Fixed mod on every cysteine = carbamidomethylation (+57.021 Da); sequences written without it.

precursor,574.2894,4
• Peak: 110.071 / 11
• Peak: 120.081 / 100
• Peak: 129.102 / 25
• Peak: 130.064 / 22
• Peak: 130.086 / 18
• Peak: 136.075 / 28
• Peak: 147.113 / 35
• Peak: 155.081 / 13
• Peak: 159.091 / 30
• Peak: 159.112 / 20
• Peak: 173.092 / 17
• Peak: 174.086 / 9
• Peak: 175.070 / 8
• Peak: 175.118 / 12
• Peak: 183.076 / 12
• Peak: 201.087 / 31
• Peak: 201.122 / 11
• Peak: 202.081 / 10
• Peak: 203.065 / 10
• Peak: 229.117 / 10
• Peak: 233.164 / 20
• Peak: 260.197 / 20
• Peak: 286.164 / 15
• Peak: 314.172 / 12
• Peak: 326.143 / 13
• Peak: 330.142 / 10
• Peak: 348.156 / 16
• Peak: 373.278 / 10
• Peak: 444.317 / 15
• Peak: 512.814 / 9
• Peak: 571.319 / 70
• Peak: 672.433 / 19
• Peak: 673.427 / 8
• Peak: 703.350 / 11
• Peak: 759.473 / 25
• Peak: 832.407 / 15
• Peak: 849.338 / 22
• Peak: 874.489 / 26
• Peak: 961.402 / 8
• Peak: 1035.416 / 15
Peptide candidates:
1. EAFLNTEDKGDSLDSVEALIK: fairly confident
Calculated mass: 2293.1325 Da | Matched intensity: 51% | Measured neutral mass: 2293.128 Da
Ion assignments:
120.081 → imm(F)
147.113 → y1
201.087 → b2
874.489 → y8
129.102 → y1-H2O
260.197 → y2
672.433 → y6
130.086 → y1-NH3
173.092 → a2
348.156 → b3
444.317 → y4
314.172 → int. EAL
183.076 → b2-H2O
201.122 → int. SL
330.142 → b3-H2O
373.278 → y3
203.065 → int. DS
229.117 → int. LD
175.070 → int. DS-CO

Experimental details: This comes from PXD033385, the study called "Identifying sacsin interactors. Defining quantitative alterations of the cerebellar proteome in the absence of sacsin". Species in the dataset: Homo sapiens and Mus musculus. The sample: strain: C57BL/6; material: cerebellum; genotype: wild type; extract: whole tissue lysate (8 M urea); method: Orbitrap Exploris 480. Proteins were proteolysed with trypsin. The data were collected using HCD fragmentation.